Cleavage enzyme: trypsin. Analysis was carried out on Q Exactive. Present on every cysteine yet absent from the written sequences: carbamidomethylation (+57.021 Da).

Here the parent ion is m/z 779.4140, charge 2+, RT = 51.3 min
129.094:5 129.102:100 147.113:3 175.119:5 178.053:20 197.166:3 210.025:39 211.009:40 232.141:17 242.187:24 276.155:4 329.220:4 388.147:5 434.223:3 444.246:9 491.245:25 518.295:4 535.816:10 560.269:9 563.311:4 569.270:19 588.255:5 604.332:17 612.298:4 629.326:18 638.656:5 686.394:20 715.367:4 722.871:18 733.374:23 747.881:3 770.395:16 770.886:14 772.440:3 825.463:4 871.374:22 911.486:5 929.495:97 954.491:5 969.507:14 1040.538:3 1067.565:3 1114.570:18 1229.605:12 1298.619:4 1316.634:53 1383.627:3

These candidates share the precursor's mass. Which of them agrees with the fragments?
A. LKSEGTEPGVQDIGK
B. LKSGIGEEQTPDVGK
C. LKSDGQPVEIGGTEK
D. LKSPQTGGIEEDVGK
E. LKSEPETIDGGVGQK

Result: C, LKSDGQPVEIGGTEK.

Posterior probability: 0.90
Ion assignments:
129.10  y1-H2O
929.50  y9
1316.63  y13
491.25  y5
242.19  b2
733.37  y7
722.87  y14^2
1114.57  y11
629.33  b6
604.33  y6
1229.61  y12
444.25  b4
911.49  y9-H2O
388.15  int(SDGQ)
954.49  b9
276.16  y2
1298.62  y13-H2O
329.22  b3
612.30  b6-NH3
715.37  y7-H2O
147.11  y1
434.22  y4
1067.57  b10
1040.54  y10-NH3